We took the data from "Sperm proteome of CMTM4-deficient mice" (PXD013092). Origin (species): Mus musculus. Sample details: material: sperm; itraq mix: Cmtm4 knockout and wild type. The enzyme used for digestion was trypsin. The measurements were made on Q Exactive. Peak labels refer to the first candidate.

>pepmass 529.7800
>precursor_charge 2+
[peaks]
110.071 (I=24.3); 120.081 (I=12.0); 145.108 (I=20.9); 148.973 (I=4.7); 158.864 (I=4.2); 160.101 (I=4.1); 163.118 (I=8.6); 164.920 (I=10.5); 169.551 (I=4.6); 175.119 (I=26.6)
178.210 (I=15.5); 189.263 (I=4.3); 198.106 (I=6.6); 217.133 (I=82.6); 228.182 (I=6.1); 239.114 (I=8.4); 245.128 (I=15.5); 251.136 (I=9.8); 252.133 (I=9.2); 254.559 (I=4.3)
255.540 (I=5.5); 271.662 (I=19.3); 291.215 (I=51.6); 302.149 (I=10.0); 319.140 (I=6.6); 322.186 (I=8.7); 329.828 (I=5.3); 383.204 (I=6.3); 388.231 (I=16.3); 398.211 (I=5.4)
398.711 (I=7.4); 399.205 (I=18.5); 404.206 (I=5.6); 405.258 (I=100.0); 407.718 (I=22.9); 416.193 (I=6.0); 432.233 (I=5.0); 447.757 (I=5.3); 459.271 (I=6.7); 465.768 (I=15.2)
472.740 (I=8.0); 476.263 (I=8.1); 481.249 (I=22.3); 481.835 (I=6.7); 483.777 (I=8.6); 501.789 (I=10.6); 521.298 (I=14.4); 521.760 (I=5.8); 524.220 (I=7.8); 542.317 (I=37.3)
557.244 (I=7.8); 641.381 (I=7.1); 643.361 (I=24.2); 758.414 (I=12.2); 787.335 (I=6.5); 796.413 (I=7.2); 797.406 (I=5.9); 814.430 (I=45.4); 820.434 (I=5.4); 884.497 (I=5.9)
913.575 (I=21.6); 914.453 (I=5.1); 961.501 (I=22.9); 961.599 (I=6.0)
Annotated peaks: Imm-H at 110.071; Imm-F at 120.081; whole tag at 145.108; a2 at 217.133; TH internal at 239.114; b2 at 245.128; y1 at 291.215; b3 at 302.149; b6-NH3++ at 319.140; y4++ at 322.186; y2-NH3 at 388.231; y6-H2O++ at 398.711; y6-NH3++ at 399.205; y2 at 405.258; y6++ at 407.718; b4 at 416.193; y7-NH3++ at 472.740; y7++ at 481.249; y3 at 542.317; y4 at 643.361; y6-H2O at 796.413; y6-NH3 at 797.406; y6 at 814.430; y7 at 961.501
Assignment: PFGNTHNK[+144.1021], probability 0.99
Modified residues: an iTRAQ 4-plex tag on K8
Calculated monoisotopic mass: 1057.5427 Da
Precursor error: +2.6 ppm
Explained intensity: 63%
Cleavages seen: 7 of 7
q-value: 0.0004
Observed mass: 1057.545 Da
Residues the ladder does not order: none